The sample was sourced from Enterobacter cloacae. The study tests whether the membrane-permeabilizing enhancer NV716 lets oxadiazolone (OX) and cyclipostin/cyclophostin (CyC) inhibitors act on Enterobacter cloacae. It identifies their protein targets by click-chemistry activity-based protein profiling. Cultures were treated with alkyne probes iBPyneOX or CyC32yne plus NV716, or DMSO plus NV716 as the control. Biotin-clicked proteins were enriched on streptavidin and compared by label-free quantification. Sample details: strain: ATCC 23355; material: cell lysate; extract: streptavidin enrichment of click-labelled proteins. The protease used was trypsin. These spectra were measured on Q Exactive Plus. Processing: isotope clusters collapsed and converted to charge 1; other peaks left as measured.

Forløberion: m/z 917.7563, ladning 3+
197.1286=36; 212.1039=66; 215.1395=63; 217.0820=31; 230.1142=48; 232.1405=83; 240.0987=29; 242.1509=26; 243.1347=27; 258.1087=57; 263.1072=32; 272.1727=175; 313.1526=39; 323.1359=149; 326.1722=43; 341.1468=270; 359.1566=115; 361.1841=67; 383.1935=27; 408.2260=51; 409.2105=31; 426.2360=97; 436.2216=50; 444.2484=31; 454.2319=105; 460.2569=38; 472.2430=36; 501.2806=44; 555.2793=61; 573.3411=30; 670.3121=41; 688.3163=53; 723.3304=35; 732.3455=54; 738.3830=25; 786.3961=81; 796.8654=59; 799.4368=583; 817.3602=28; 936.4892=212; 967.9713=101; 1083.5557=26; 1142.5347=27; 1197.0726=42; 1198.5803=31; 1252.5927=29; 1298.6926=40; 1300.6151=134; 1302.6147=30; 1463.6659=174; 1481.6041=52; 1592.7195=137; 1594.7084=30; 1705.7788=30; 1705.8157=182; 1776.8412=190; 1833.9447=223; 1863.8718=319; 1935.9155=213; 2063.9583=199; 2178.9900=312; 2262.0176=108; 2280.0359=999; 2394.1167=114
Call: EGATITDEASALEYC(+57.02)GFHPELVEGR
Chance of being right: 50%
Competing matches: EGATITDEASAIEYC(+57.02)GFHPELVEGR (50%)
Fragment annotation (first sequence): 197.1286 internal-TI-18; 215.1395 internal-TI; 217.0820 internal-TD; 230.1142 a_3; 232.1405 y_2; 240.0987 b_3-18; 243.1347 internal-LE; 258.1087 b_3; 341.1468 b_4-18; 359.1566 b_4; 361.1841 y_3; 444.2484 a_5; 454.2319 b_5-18; 460.2569 y_4; 472.2430 b_5; 555.2793 b_6-18; 573.3411 y_5; 670.3121 b_7-18; 688.3163 b_7; 723.3304 y_12-18^2+; 732.3455 y_12^2+; 796.8654 y_13^2+; 799.4368 y_7; 817.3602 b_8; 936.4892 y_8; 967.9713 y_17^2+; 1083.5557 y_9; 1197.0726 y_21^2+; 1300.6151 y_11; 1302.6147 y_24-18^2+; 1463.6659 y_12; 1592.7195 y_13; 1705.8157 y_14; 1776.8412 y_15; 1863.8718 y_16; 2063.9583 y_18; 2178.9900 y_19; 2262.0176 y_20-18; 2280.0359 y_20